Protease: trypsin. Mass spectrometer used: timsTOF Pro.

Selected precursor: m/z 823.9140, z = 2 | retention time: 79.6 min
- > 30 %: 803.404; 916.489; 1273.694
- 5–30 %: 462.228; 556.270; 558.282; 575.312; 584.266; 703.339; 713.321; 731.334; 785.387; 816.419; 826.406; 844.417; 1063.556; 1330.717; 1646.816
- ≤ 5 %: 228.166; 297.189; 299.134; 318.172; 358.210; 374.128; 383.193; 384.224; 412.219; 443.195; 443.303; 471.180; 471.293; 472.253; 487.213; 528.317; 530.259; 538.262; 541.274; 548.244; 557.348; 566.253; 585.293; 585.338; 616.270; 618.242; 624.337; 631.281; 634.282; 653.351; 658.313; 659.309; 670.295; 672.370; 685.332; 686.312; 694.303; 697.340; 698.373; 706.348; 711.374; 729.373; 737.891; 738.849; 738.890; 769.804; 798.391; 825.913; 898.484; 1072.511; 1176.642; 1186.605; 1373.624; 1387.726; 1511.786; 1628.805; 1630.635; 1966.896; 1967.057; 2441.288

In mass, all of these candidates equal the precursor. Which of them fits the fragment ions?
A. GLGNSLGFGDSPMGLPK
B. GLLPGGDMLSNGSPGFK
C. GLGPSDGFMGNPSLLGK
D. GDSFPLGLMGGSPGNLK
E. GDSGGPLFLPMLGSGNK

It's E: GDSGGPLFLPMLGSGNK.

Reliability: 0.99
Labelled peaks: y3+ = 318.172, y5+ = 462.228, y6+ = 575.312, y7+ = 706.348, y8+ = 803.404, y9+ = 916.489, y10+ = 1063.556, y11+ = 1176.642, y12+ = 1273.694, y13+ = 1330.717, y14+ = 1387.726, y15++ = 737.891, b5+ = 374.128, b6+ = 471.180, b7+ = 584.266, b8+ = 731.334, b9+ = 844.417, b11+ = 1072.511, y6-NH3+ = 558.282, y8-H2O+ = 785.387, y9-H2O+ = 898.484, y15-NH3++ = 729.373, b7-H2O+ = 566.253, b8-H2O+ = 713.321, b9-H2O+ = 826.406, a7+ = 556.270, a8+ = 703.339, a9+ = 816.419, precursor+ = 1646.816, int. SGGP = 299.134, int. PLF = 358.210, int. PLFL = 471.293